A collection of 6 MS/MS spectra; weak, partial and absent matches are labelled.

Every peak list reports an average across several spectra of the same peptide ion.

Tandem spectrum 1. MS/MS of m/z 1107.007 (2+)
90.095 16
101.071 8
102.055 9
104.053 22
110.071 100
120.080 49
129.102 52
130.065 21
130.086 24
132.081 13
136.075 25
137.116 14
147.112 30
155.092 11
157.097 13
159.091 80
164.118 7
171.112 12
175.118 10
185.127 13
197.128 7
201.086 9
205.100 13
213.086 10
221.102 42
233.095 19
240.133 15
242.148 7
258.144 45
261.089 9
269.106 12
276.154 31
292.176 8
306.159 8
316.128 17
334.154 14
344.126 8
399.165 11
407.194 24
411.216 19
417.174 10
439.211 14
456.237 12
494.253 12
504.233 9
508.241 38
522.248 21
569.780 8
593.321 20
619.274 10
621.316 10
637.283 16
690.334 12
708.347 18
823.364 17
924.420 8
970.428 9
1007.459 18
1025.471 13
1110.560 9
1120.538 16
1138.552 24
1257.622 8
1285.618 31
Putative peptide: VAMHM(cam)VSSETLFWETMEK (prob. 90%); else VAMHMVSSE(cam)TLFWETMEK (prob. 5%)
Too few site-determining ions to place the modification firmly.
Explained peaks for the leading candidate:
imm(H): 110.071
imm(W): 159.091
y1-H2O+: 129.102
imm(F): 120.080
y2-H2O+: 258.144
y4+: 508.241
y2+: 276.154
y1+: 147.112
y3+: 407.194
y1-NH3+: 130.086
imm(M): 104.053
a4+: 411.216
internal TM: 233.095
internal WE: 316.128
y6+: 823.364
y5+: 637.283
b4+: 439.211
internal FW: 334.154
internal TM-CO: 205.100
b2+: 171.112
internal MH: 269.106
internal WET-H2O: 399.165
internal WET: 417.174
y5-H2O+: 619.274
internal ME: 261.089
y7+: 970.428
imm(E): 102.055
internal FW-CO: 306.159

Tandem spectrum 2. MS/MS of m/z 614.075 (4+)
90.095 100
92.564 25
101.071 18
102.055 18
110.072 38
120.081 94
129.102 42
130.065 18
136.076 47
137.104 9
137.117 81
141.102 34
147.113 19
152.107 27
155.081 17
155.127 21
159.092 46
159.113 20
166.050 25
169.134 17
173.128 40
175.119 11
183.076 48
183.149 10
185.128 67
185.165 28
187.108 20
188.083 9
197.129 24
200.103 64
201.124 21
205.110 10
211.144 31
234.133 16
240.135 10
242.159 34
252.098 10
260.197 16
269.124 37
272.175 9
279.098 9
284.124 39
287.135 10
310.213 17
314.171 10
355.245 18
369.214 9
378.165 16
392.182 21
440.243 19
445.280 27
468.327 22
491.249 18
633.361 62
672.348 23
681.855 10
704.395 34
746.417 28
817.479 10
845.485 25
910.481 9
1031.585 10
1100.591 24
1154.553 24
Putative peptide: VSTVR(+10)DIEEDKAPADLASTFLR(+10) (prob. 90%)
Explained peaks:
imm(F): 120.081
y1+: 185.128
y5+: 633.361
internal PAD: 284.124
y6+: 704.395
y3+: 445.280
b10+: 1154.553
y10+: 1100.591
a2+: 159.113
b2+: 187.108
imm(E): 102.055
y7+: 817.479
internal APA: 240.135
b8+: 910.481
b4-H2O+: 369.214

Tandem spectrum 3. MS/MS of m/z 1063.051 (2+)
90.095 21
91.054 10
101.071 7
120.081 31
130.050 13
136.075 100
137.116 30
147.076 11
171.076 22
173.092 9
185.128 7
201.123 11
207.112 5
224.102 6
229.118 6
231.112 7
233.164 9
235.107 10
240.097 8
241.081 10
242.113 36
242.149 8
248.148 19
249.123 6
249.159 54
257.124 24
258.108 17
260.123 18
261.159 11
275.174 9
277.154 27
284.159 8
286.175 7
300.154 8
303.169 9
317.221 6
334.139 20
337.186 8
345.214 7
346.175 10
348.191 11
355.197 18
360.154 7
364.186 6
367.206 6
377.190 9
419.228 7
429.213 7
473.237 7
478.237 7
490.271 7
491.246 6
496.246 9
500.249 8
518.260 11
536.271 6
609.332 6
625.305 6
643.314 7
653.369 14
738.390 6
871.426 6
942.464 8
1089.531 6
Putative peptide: YLSTALFADLFTEK(+8)ELQQ (prob. 90%)
Explained peaks:
imm(Y): 136.075
a2+: 249.159
internal STA-H2O: 242.113
imm(F): 120.081
b2+: 277.154
y2-H2O+: 257.124
internal FAD: 334.139
internal STA: 260.123
y2-NH3+: 258.108
y5+: 653.369
y1-NH3+: 130.050
b5-H2O+: 518.260
y1+: 147.076
b3-H2O+: 346.175
internal TEK(+8)E: 496.246
internal ADL: 300.154
internal TAL: 286.175
imm(Q): 101.071
b3+: 364.186
internal TEK(+8): 367.206
b5+: 536.271
internal LFTE: 491.246

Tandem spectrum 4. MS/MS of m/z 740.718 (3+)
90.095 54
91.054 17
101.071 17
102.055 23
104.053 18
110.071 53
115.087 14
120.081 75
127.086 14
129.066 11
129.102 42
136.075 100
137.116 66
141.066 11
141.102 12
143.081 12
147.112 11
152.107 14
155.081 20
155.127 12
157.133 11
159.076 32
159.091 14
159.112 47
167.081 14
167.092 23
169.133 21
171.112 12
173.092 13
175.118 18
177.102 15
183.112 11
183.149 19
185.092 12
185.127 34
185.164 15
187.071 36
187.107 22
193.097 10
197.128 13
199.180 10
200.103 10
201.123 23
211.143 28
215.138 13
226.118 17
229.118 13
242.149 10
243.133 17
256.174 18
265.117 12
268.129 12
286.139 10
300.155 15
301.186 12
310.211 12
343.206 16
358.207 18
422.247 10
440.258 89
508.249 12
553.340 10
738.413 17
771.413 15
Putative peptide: DALEAAGLK(+8)ADSAEVSMIPSTK(+8) (prob. 90%)
Explained peaks:
y4+: 440.258
y1-H2O+: 137.116
b2+: 187.071
a2+: 159.076
imm(E): 102.055
imm(M): 104.053
y2+: 256.174
y3+: 343.206
y7+: 771.413
b3+: 300.155
internal PST-H2O: 268.129
y1+: 155.127
y4-H2O+: 422.247
y5+: 553.340
internal PST: 286.139
internal AGL: 242.149
internal AAG: 200.103

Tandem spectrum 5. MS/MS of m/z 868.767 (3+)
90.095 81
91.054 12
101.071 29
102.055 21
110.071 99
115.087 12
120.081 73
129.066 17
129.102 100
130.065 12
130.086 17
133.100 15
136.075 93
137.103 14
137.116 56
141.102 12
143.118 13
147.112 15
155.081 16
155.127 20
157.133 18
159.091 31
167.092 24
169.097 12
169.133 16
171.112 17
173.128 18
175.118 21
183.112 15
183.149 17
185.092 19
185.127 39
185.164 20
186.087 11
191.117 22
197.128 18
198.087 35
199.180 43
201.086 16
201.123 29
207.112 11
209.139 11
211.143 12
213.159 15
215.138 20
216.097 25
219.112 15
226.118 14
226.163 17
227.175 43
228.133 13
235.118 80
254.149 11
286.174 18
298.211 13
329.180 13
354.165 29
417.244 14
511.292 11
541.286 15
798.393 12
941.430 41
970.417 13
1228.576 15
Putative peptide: HPHVELC(cam)DLLKLEGWSESGAQAK (prob. 60%)
Explained peaks:
y1-H2O+: 129.102
imm(H): 110.071
b2+: 235.118
internal SGA-H2O: 198.087
imm(W): 159.091
y2-NH3+: 201.123
b3-H2O+: 354.165
imm(Q): 101.071
internal SGA: 216.097
imm(E): 102.055
y1-NH3+: 130.086
y1+: 147.112
y4+: 417.244
y3-NH3+: 329.180
b8-H2O+: 970.417

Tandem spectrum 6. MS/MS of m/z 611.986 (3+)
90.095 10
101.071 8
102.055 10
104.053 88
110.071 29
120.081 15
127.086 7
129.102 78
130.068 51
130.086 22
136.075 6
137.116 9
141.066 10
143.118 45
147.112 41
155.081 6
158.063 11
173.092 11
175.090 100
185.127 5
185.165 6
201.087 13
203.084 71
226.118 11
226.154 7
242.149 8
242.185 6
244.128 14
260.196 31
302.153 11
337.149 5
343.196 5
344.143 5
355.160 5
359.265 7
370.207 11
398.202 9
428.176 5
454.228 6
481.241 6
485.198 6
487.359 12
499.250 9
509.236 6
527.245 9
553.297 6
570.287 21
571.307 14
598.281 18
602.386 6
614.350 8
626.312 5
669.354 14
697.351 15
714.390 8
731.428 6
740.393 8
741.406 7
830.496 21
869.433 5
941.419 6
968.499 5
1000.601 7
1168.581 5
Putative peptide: MAVAESGM(cam)GIVEDKVIK (prob. 90%); else MAVAE(cam)SGMGIVEDKVIK (prob. 10%)
Too few site-determining ions to place the modification firmly.
Explained peaks for the leading candidate:
a2+: 175.090
imm(M): 104.053
y1-H2O+: 129.102
b2+: 203.084
y1+: 147.112
y2+: 260.196
y1-NH3+: 130.086
y7+: 830.496
internal DK: 244.128
internal AE: 201.087
y4+: 487.359
b3+: 302.153
internal AE-CO: 173.092
imm(E): 102.055
internal AVA: 242.149
y9+: 1000.601
y3+: 359.265
y2-H2O+: 242.185
y6+: 731.428
y5+: 602.386
internal VED: 344.143
internal DKV: 343.196

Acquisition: The sample originates from Escherichia coli. The method of fragmentation was HCD.